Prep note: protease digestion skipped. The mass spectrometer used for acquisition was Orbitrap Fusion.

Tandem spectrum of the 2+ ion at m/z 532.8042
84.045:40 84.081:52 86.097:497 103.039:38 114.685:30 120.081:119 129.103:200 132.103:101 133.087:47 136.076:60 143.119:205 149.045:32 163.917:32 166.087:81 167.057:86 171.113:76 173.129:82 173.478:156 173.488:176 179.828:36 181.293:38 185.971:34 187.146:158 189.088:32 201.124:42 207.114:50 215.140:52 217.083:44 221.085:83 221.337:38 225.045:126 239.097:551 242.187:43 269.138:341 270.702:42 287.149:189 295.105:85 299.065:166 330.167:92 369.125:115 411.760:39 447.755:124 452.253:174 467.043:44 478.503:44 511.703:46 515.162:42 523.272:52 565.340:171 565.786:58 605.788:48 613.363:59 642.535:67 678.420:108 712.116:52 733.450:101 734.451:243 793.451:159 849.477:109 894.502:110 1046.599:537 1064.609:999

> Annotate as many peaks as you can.
y1 (166.087); y4 (452.253); y5 (565.340); y6 (678.420); y7 (793.451); y8 (894.502); y8 2+ (447.755); b2 (171.113); b6 (613.363); a2 (143.119); precursor (1064.609); int(LTD) (330.167); imm(K-NH3) (84.081); imm(L/I) (86.097); imm(F) (120.081)

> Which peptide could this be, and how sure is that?
1. GLTDLLKTGF: 0.99

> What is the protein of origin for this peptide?
Sec1 family domain-containing protein 2 (SCFD2, Q8WU76), residues 600 to 609.